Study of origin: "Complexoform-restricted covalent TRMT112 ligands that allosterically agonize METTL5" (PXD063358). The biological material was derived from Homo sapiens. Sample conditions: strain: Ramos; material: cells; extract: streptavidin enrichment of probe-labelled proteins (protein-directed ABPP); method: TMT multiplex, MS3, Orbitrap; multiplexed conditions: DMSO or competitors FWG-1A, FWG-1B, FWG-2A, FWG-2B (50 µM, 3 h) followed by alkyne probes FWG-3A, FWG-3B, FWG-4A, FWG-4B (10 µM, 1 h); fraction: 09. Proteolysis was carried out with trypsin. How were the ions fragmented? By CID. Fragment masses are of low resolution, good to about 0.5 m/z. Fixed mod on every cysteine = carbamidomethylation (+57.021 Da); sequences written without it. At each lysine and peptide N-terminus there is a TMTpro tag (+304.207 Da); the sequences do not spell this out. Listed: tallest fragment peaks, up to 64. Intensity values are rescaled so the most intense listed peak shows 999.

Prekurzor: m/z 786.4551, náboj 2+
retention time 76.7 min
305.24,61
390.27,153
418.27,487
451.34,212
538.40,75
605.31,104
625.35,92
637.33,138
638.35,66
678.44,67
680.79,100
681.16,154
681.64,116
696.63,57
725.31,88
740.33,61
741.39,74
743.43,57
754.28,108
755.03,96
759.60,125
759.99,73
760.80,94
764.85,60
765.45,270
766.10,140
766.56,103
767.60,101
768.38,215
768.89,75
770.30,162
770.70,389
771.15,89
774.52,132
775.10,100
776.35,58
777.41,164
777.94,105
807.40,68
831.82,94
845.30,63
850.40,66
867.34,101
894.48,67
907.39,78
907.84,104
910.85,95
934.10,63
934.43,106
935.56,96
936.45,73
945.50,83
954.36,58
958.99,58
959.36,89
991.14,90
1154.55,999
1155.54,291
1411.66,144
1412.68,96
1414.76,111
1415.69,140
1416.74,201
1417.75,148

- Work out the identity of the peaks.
  y1 at 451.34; y2 at 637.33; y3 at 765.45; y4 at 894.48; y6 at 1154.55; b1 at 418.27; b3 at 678.44; b4 at 807.40; a1 at 390.27; p-H2O++ at 777.41; y2 M+1 at 638.35; y6 M+1 at 1155.54

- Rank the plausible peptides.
  LPYEQWK (0.98)

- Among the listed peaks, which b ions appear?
  b1, b3 and b4.

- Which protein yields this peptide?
  6-phosphofructo-2-kinase/fructose-2,6-bisphosphatase 3 (PFKFB3, Q16875), residues 313 to 319.